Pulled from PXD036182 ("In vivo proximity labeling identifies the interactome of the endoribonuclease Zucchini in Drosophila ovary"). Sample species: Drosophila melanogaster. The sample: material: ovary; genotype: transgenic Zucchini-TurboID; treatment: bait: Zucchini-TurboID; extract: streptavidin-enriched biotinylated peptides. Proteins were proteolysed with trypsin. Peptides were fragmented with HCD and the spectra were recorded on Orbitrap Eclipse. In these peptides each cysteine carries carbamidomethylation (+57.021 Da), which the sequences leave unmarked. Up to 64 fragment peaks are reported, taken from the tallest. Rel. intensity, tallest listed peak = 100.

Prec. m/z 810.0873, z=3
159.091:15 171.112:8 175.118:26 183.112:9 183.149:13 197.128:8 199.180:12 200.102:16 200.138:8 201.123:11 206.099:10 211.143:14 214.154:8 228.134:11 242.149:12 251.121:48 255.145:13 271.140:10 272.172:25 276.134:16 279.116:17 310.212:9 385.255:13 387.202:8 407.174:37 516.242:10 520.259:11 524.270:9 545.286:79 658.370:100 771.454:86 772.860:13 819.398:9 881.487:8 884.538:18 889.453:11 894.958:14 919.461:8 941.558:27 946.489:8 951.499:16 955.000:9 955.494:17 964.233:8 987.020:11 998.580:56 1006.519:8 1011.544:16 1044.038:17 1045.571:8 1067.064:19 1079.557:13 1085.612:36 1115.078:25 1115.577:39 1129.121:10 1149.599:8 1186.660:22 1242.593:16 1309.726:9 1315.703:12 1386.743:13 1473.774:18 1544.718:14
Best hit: AQAANAIQTIATRLSSSLDEPDR - 0.90
Elemental formula: C100H170N32O38
Mass error: +1.9 ppm
Bond coverage: 9 of 22
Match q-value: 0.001
What each peak is: 175.12 -> y_1; 200.10 -> b_2; 271.14 -> b_3; 387.20 -> y_3; 516.24 -> y_4; 894.96 -> y_16++; 951.50 -> y_17++; 987.02 -> y_18++; 1044.04 -> y_19++; 1079.56 -> y_20++; 1115.08 -> y_21++; 1115.58 -> y_21++ isotope